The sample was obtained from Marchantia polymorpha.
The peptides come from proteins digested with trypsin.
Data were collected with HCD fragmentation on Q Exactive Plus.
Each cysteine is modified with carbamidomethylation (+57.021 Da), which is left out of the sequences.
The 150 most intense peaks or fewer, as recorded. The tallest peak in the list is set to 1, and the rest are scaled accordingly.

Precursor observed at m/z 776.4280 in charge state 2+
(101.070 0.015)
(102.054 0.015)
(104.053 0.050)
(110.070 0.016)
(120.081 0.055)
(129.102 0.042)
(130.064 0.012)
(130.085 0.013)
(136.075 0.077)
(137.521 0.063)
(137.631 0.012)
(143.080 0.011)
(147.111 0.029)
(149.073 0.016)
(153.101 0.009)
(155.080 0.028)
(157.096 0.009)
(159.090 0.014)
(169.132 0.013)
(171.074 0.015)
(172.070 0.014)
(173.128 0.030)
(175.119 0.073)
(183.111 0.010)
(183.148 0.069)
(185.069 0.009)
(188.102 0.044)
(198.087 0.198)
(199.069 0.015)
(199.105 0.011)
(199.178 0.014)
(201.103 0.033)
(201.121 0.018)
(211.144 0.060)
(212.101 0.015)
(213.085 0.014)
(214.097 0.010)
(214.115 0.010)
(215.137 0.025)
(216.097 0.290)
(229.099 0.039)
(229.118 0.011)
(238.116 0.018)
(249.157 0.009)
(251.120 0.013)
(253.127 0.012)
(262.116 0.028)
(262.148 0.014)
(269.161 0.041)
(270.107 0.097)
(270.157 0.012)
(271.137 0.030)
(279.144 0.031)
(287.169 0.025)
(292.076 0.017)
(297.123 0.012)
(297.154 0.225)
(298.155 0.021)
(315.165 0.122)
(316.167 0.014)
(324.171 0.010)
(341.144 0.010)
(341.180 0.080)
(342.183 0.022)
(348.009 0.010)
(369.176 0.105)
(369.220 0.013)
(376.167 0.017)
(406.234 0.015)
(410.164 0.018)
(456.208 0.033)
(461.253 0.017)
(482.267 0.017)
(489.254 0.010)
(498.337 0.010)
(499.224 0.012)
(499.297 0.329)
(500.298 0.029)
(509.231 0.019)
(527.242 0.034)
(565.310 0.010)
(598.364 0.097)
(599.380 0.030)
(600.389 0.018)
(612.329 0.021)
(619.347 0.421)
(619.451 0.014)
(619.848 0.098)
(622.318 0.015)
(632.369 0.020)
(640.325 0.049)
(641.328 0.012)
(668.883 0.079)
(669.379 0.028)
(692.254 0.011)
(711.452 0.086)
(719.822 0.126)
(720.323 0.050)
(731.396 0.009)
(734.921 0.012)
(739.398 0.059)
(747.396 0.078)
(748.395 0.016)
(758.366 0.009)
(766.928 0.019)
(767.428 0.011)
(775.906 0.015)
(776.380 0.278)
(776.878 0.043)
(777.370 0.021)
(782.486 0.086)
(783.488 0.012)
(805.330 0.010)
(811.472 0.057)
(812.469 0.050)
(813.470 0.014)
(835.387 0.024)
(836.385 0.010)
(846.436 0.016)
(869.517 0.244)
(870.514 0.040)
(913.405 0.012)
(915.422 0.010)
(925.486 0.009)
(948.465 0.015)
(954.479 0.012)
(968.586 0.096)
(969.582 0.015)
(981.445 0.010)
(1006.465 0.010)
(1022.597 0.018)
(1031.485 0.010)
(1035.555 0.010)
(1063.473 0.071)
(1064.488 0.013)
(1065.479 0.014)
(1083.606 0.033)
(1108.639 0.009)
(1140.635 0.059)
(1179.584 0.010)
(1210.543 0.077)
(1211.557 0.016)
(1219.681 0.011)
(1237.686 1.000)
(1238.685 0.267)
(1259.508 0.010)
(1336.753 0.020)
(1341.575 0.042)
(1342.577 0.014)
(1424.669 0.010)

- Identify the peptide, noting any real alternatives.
  NTVPGDVSALVPGGIR (very strong)

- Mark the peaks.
  175.119 → y1
499.297 → y5
598.364 → y6
711.452 → y7
782.486 → y8
869.517 → y9
968.586 → y10
1083.606 → y11
1140.635 → y12
1237.686 → y13
619.347 → y13 2+
1336.753 → y14
668.883 → y14 2+
216.097 → b2
315.165 → b3
954.479 → b10
482.267 → y5-NH3
1219.681 → y13-H2O
198.087 → b2-H2O
199.069 → b2-NH3
297.154 → b3-H2O
188.102 → a2
287.169 → a3
155.080 → int. PG
173.128 → int. TV-CO
183.111 → int. TV-H2O
201.121 → int. TV
212.101 → int. PGG
270.107 → int. PGD
369.176 → int. VPGD
456.208 → int. PGDVS
527.242 → int. PGDVSA
298.155 → b3-H2O iso1
316.167 → b3 iso1
500.298 → y5 iso1
619.848 → y13 2+ iso1
669.379 → y14 2+ iso1
783.488 → y8 iso1
870.514 → y9 iso1
969.582 → y10 iso1
1238.685 → y13 iso1
Probable co-eluting peptide: LPMFGCTDSASVLR, charge 2, m/z 777.38; its peaks: b2 211.144, b3 342.183, b4 489.254, y6 632.369, y7 747.396